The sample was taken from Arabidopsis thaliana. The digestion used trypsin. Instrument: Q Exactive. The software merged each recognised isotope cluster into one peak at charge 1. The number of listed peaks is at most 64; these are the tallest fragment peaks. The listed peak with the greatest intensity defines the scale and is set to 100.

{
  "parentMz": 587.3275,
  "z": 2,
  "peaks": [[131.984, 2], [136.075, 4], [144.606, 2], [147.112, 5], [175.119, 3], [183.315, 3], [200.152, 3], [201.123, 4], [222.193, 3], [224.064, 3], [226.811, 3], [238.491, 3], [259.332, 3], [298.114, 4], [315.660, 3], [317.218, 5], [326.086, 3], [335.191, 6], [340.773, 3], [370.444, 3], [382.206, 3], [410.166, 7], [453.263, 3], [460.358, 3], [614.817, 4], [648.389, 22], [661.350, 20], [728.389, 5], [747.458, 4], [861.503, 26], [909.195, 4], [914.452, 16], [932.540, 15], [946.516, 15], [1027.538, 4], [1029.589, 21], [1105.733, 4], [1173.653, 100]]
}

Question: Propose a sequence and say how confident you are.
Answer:
- SGPANVSLLSTK (99%)

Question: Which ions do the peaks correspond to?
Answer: 147.11 y1, 335.19 y3, 382.21 int. PANV, 410.17 b5-NH3, 648.39 y6, 747.46 y7, 861.50 y8, 932.54 y9, 1027.54 b11, 1029.59 y10